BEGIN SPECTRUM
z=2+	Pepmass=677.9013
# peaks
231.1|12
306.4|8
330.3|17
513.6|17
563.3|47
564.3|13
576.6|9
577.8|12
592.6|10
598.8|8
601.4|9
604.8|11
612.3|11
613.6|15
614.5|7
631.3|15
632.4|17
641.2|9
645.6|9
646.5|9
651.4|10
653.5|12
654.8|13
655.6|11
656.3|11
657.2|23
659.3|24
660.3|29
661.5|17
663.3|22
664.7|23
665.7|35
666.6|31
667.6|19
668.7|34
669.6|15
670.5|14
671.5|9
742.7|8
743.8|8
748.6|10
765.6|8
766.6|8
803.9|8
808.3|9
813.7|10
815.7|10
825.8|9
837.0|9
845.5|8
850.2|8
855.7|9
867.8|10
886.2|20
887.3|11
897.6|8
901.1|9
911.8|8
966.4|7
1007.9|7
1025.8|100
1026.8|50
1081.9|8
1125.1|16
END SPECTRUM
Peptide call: TEVPDSLLLLVR
How sure: confident
Mods: none; Precursor error: +0.9 ppm; Matched intensity: 35%; Cleavages seen: 6 of 11; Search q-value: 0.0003; Neutral mass: 1353.788 Da
Ion assignments: y5 613.6 | y7 813.7 | y9 1025.8 | y9(2+) 513.6 | y10(2+) 563.3 | b2 231.1 | b3 330.3 | b7 742.7 | b8 855.7 | b10 1081.9 | y8-NH3 911.8 | y9-H2O 1007.9 | prec-H2O(2+) 668.7 | y5 isotope 614.5 | y9 isotope 1026.8

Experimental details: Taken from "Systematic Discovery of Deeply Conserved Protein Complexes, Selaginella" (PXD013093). organism=Selaginella moellendorffii. Conditions of this sample: run type: fraction series; material: green tissue; extract: native protein extract, size exclusion chromatography; fraction: SEC fraction 06. The enzyme used for digestion was trypsin. Tandem mass spectra were obtained on Orbitrap Fusion Lumos. Fragment m/z values are accurate only to about 0.5.